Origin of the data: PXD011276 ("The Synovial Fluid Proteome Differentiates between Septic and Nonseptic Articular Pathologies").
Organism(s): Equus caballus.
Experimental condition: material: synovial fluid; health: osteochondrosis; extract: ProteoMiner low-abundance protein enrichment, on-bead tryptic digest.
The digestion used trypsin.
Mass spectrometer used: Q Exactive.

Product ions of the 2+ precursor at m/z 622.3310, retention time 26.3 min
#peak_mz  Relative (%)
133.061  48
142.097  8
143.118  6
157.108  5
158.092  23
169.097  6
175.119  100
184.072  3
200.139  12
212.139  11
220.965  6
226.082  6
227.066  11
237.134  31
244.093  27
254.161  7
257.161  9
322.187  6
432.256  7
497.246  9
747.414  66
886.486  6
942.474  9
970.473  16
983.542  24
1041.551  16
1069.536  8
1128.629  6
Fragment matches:
* 175.12 = y1
* 747.41 = y7
* 244.09 = b2
* 983.54 = y9-NH3
* 158.09 = y1-NH3
* 970.47 = b9
* 1041.55 = a10
* 227.07 = b2-NH3
* 942.47 = a9
* 497.25 = b4
* 257.16 = y2-NH3
* 1069.54 = b10
* 432.26 = y4
* 254.16 = internal PR
* 1128.63 = y10
* 886.49 = y8-NH3
* 169.10 = internal PA
* 226.08 = b2-H2O
* 157.11 = y1-H2O
Peptide call: DQPRPAFSAVR, very strong, 99%
Chemical formula: C54H86N18O16; Calculated monoisotopic mass: 1242.6469 Da; Precursor error: +0.4 ppm; Matched intensity: 73%